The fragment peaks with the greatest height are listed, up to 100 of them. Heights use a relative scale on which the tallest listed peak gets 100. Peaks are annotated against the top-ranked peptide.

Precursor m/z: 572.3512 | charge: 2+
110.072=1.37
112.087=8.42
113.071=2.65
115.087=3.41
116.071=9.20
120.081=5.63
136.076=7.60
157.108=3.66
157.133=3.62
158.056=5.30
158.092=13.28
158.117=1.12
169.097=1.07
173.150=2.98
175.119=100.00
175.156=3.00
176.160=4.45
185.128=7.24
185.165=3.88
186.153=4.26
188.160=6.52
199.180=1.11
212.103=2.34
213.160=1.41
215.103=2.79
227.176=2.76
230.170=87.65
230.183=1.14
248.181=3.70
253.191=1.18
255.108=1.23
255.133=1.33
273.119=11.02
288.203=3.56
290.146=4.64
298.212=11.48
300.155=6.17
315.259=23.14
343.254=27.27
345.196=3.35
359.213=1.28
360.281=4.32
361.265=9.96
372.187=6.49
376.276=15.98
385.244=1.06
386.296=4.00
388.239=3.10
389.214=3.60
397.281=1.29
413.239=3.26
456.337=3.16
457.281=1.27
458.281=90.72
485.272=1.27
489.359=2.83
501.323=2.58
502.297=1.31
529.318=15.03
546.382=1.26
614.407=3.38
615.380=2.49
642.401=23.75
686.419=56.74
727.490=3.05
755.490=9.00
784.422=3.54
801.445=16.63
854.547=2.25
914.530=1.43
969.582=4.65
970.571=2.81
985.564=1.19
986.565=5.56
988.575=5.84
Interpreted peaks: 112.087 imm(R-NH3), 157.108 y_1-H2O, 157.133 internal AL-CO, 158.092 y_1-NH3, 175.119 y_1, 185.128 internal AL, 185.165 internal LV-CO, 213.160 internal LV, 230.170 tag ion, 273.119 y_2-NH3, 290.146 y_2, 300.155 internal DAL, 315.259 a_1, 343.254 b_1, 397.281 internal ALVL, 458.281 b_2, 485.272 y_4-NH3, 501.323 a_3, 502.297 y_4, 529.318 b_3, 614.407 a_4, 615.380 y_5, 642.401 b_4, 686.419 y_6, 784.422 y_7-NH3, 801.445 y_7, 854.547 b_6, 969.582 b_7
Top hit: [TMT6plex]-LDALVLDR
P(correct): 0.65
Other contenders: [TMT6plex]-LDALLVDR 0.35
These differ by one swap of neighbours.
Precursor neutral mass: 1142.688 Da

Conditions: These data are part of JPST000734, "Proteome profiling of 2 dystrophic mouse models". The sample analysed here came from Mus musculus. Recorded for this sample: strain: C57BL/6 background; material: tibialis anterior muscle; health: mixed: healthy and Duchenne muscular dystrophy models; time: 16 weeks of age; multiplexed genotypes: wild type, mdx, mdx52 (3 mice each); fraction: IEF fraction 13. Peptides were produced with trypsin as the protease. The peptide ions were fragmented by HCD; the mass spectrometer was Q Exactive.